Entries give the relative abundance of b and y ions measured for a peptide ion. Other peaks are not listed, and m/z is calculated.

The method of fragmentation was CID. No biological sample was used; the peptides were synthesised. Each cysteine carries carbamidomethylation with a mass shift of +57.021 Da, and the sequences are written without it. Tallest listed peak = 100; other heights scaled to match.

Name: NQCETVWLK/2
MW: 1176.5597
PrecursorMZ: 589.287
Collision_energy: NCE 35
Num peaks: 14
243.109 20 b2
260.197 10 y2
403.139 8 b3
446.276 34 y3
468.236 2 y7(2+)
532.182 17 b4
545.345 11 y4
633.230 4 b5
646.392 16 y5
732.298 8 b6
775.435 20 y6
918.377 7 b7
935.466 100 y7
1031.462 10 b8

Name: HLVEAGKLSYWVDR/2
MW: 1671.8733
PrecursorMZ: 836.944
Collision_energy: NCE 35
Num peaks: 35
251.150 29 b2
290.146 4 y2
350.219 23 b3
368.211 3 b7(2+)
389.214 4 y3
479.261 29 b4
533.788 3 y8(2+)
549.801 29 b10(2+)
550.298 34 b5
562.298 8 y9(2+)
575.294 24 y4
597.817 11 y10(2+)
607.320 23 b6
642.840 3 b11(2+)
662.338 5 y11(2+)
692.375 87 b12(2+)
711.872 54 y12(2+)
735.415 34 b7
738.357 24 y5
749.888 5 b13(2+)
768.414 46 y13(2+)
825.389 65 y6
848.499 10 b8
935.531 13 b9
938.473 75 y7
1066.568 28 y8
1098.594 10 b10
1123.589 72 y9
1194.627 54 y10
1284.674 6 b11
1323.669 67 y11
1383.742 5 b12
1422.738 100 y12
1498.769 32 b13
1535.822 6 y13

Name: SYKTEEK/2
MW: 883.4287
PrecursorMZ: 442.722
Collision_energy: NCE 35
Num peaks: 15
147.113 15 y1
240.626 9 b4(2+)
251.103 17 b2
253.626 6 y4(2+)
276.155 66 y2
317.674 19 y5(2+)
369.669 4 b6(2+)
379.198 6 b3
399.206 36 y6(2+)
405.198 17 y3
480.245 4 b4
506.246 62 y4
609.288 81 b5
634.341 100 y5
738.330 26 b6

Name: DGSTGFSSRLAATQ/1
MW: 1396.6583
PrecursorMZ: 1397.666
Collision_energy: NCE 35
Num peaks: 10
746.416 1 y7
895.390 3 b9
980.516 2 y9
1037.537 2 y10
1079.512 1 b11
1138.585 1 y11
1150.549 2 b12
1225.617 2 y12
1251.596 6 b13
1282.639 100 y13

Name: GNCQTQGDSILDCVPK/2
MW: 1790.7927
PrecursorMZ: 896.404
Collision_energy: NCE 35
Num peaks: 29
332.102 3 b3
343.234 9 y3
460.161 4 b4
503.265 21 y4
523.763 8 y9(2+)
552.274 1 y10(2+)
561.209 12 b5
618.292 39 y5
689.267 18 b6
730.856 11 y13(2+)
731.376 56 y6
746.289 12 b7
810.871 34 y14(2+)
844.460 16 y7
861.316 24 b8
867.893 3 y15(2+)
931.492 35 y8
948.348 4 b9
1046.519 21 y9
1061.432 17 b10
1103.540 100 y10
1174.516 14 b11
1231.599 32 y11
1289.543 23 b12
1332.646 37 y12
1449.573 7 b13
1460.705 6 y13
1548.642 40 b14
1645.694 4 b15

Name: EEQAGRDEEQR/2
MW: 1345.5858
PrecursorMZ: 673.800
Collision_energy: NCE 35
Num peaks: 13
303.178 95 y2
432.220 24 y3
480.728 13 y8(2+)
522.715 8 b9(2+)
544.758 62 y9(2+)
561.263 90 y4
586.744 11 b10(2+)
609.279 59 y10(2+)
786.338 52 b7
915.380 17 b8
1044.423 100 b9
1172.481 14 b10
1217.551 5 y10

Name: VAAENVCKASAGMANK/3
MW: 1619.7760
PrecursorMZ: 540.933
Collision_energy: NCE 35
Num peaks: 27
171.113 5 b2
242.150 1 b3
261.156 1 y2
332.193 2 y3
436.718 2 b8(2+)
439.232 4 y9(2+)
463.233 4 y4
472.237 7 b9(2+)
485.235 2 b5
515.753 8 b10(2+)
519.247 7 y10(2+)
520.255 18 y5
551.271 1 b11(2+)
568.781 3 y11(2+)
579.782 2 b12(2+)
584.304 2 b6
591.292 7 y6
625.803 8 y12(2+)
645.302 2 b13(2+)
678.324 8 y7
680.821 3 b14(2+)
690.324 10 y13(2+)
725.842 100 y14(2+)
737.842 1 b15(2+)
744.334 2 b7
749.361 1 y8
761.361 27 y15(2+)